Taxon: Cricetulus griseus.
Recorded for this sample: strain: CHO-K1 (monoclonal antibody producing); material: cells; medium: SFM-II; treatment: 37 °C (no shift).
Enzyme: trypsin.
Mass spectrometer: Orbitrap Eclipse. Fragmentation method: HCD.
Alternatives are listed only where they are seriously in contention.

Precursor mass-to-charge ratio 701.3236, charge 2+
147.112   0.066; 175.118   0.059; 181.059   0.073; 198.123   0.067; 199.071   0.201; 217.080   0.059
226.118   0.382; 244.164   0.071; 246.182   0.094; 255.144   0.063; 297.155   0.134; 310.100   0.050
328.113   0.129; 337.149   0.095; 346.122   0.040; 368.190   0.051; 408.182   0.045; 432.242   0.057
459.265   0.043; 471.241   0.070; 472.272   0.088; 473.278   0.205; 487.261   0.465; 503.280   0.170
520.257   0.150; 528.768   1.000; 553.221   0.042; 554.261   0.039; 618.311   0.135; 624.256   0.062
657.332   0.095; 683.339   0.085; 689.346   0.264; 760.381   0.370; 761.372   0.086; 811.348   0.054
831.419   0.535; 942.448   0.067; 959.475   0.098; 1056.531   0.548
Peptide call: ESEPQAAADAGEVK
Reliability: near certain, 99%
Precursor error: -6.6 ppm
Matched intensity: 75%
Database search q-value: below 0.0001
Precursor neutral mass: 1400.633 Da
Residues the ladder does not order: E1-S2, G11-E12
Annotation: 147.112 = y(1), 198.123 = internal-PQ-CO, 199.071 = b(2)-H2O, 217.080 = b(2), 226.118 = internal-PQ, 246.182 = y(2), 297.155 = internal-PQA, 328.113 = b(3)-H2O, 346.122 = b(3), 368.190 = internal-PQAA, 432.242 = y(4), 471.241 = y(10)-H2O(2+), 503.280 = y(5), 520.257 = y(11)-NH3(2+), 528.768 = y(11)(2+), 553.221 = b(5)-H2O, 618.311 = y(6), 624.256 = b(6)-H2O, 689.346 = y(7), 760.381 = y(8), 831.419 = y(9), 942.448 = y(10)-NH3, 959.475 = y(10), 1056.531 = y(11)